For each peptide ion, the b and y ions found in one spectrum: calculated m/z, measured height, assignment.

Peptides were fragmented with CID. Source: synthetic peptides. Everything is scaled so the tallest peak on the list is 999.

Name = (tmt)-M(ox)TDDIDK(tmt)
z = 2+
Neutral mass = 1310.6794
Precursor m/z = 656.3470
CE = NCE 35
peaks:
360.210, 20 y4^2
376.276, 999 y1
377.206, 210 b1
478.253, 30 b2
491.303, 100 y2
593.280, 280 b3
604.387, 599 y3
708.307, 310 b4
719.414, 569 y4
821.391, 40 b5
834.441, 120 y5
935.488, 190 y6
936.418, 539 b6
$$$$

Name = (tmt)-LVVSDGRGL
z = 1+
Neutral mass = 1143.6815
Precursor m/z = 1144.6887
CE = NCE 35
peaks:
343.254, 90 b1
402.246, 959 y4
442.323, 260 b2
517.273, 50 y5
541.391, 320 b3
604.305, 50 y6
628.423, 120 b4
703.373, 60 y7
743.450, 999 b5
800.472, 100 b6
802.442, 70 y8
956.573, 729 b7
1013.594, 300 b8
$$$$

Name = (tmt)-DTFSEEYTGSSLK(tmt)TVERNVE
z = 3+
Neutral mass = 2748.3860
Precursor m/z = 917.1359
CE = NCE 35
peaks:
345.197, 169 b1
446.245, 104 b2
517.273, 246 y4
593.313, 143 b3
602.348, 78 y8^2
646.315, 78 y5
658.890, 65 y9^2
680.345, 117 b4
702.406, 130 y10^2
745.384, 117 y6
774.433, 104 y12^2
809.388, 337 b5
824.957, 91 y13^2
846.432, 221 y7
906.489, 39 y14^2
938.430, 584 b6
952.488, 428 b13^2
971.010, 182 y15^2
1003.012, 104 b14^2
1035.531, 65 y16^2
1052.546, 104 b15^2
1079.047, 169 y17^2
1101.494, 182 b7
1117.068, 337 b16^2
1152.581, 143 y18^2
1195.118, 91 b17^2
1203.689, 999 y8
1252.140, 117 b18^2
1259.563, 52 b9
1301.674, 26 b19^2
1316.774, 52 y9
1346.595, 39 b10
1403.806, 52 y10
1433.627, 26 b11
1490.838, 39 y11
1546.711, 13 b12
1547.859, 91 y12
1648.907, 39 y13
1811.970, 13 y14
$$$$

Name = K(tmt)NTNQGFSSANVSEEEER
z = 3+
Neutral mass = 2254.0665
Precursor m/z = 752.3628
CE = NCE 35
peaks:
304.162, 40 y2
344.203, 20 b4^2
408.232, 70 b5^2
433.204, 90 y3
436.743, 40 b6^2
439.199, 10 y7^2
472.308, 70 b2
496.220, 20 y8^2
510.277, 140 b7^2
531.739, 30 y9^2
553.793, 70 b8^2
562.247, 210 y4
573.356, 40 b3
575.255, 30 y10^2
597.309, 100 b9^2
618.771, 90 y11^2
632.828, 220 b10^2
687.399, 120 b4
689.849, 160 b11^2
691.289, 230 y5
692.305, 160 y12^2
720.815, 649 y13^2
739.383, 619 b12^2
778.321, 999 y6
782.899, 120 b13^2
784.845, 80 y14^2
815.457, 110 b5
841.866, 10 y15^2
847.421, 250 b14^2
872.479, 70 b6
877.390, 160 y7
892.390, 20 y16^2
911.942, 170 b15^2
976.463, 150 b16^2
991.433, 380 y8
1019.547, 80 b7
1040.985, 180 b17^2
1062.470, 180 y9
1106.579, 20 b8
1149.502, 160 y10
1236.534, 200 y11
1264.648, 10 b10
1383.602, 20 y12
1440.624, 60 y13
$$$$

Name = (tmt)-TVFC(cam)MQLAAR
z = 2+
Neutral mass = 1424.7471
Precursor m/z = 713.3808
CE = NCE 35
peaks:
246.156, 10 y2
317.193, 30 y3
331.218, 250 b1
345.192, 30 y6^2
430.277, 310 y4
498.741, 40 y8^2
558.336, 50 y5
577.355, 200 b3
689.376, 160 y6
737.385, 350 b4
849.407, 260 y7
868.426, 130 b5
996.484, 999 b6
1095.544, 420 y9
1109.568, 200 b7
1180.606, 160 b8
1251.643, 200 b9
$$$$

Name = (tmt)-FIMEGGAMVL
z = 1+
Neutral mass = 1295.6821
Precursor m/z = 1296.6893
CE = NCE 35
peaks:
377.239, 20 b1
490.269, 70 y5
621.363, 80 b3
750.406, 200 b4
807.374, 80 y8
864.449, 150 b6
935.486, 440 b7
1066.526, 719 b8
1165.595, 999 b9
$$$$

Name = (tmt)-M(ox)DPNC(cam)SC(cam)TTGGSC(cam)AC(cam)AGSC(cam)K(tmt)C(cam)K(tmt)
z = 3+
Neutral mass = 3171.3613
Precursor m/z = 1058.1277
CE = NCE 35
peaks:
376.276, 20 y1
492.233, 90 b2
527.301, 10 y4^2
536.306, 20 y2
599.328, 40 y6^2
634.846, 20 y7^2
703.328, 10 b4
714.862, 40 y8^2
750.380, 30 y9^2
830.396, 30 y10^2
863.359, 20 b5
873.912, 30 y11^2
893.564, 20 y3
902.422, 40 y12^2
930.933, 90 y13^2
950.391, 40 b6
981.457, 60 y14^2
1031.981, 80 y15^2
1110.422, 30 b7
1111.996, 40 y16^2
1140.627, 20 y5
1155.512, 30 y17^2
1197.648, 60 y6
1211.469, 30 b8
1235.527, 40 y18^2
1268.686, 40 y7
1292.549, 10 y19^2
1312.517, 10 b9
1319.038, 30 b20^2
1341.075, 999 y20^2
1399.054, 80 b21^2
1428.716, 30 y8
1499.753, 30 y9
1513.592, 10 b12
1659.784, 10 y10
1860.859, 10 y13
$$$$

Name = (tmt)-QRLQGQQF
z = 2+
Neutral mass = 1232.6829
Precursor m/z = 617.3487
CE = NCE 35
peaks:
294.145, 30 y2
358.229, 60 b1
378.240, 60 b4^2
406.751, 40 b5^2
422.203, 20 y3
470.780, 300 b6^2
479.225, 190 y4
514.330, 110 b2
534.809, 999 b7^2
607.283, 10 y5
627.414, 40 b3
720.367, 30 y6
755.473, 130 b4
812.494, 70 b5
876.469, 80 y7
940.553, 150 b6
1068.611, 20 b7
$$$$

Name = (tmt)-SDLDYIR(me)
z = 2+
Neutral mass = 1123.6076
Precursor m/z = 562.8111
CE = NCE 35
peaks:
189.135, 120 y1
302.219, 20 y2
317.202, 20 b1
432.229, 300 b2
465.282, 859 y3
545.313, 50 b3
580.309, 20 y4
660.340, 999 b4
693.393, 280 y5
808.420, 40 y6
823.404, 280 b5
936.488, 260 b6
$$$$

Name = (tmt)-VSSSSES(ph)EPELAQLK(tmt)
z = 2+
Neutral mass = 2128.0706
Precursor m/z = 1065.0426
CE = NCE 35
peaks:
329.239, 60 b1
376.276, 809 y1
416.271, 70 b2
489.360, 320 y2
503.303, 130 b3
514.321, 20 y7^2
578.842, 50 y8^2
590.335, 140 b4
617.418, 130 y3
662.342, 30 y9^2
677.367, 160 b5
688.456, 170 y4
726.863, 240 y10^2
770.379, 90 y11^2
801.540, 200 y5
806.409, 320 b6
813.895, 140 y12^2
857.411, 230 y13^2
900.927, 220 y14^2
930.582, 400 y6
973.408, 260 b7
1027.635, 999 y7
1102.450, 200 b8
1156.677, 340 y8
1199.503, 110 b9
1323.676, 170 y9
1328.546, 140 b10
1441.630, 100 b11
1452.719, 100 y10
1512.667, 100 b12
1539.750, 30 y11
1626.782, 70 y12
1640.725, 80 b13
1713.815, 20 y13
1753.809, 220 b14
1800.847, 40 y14
$$$$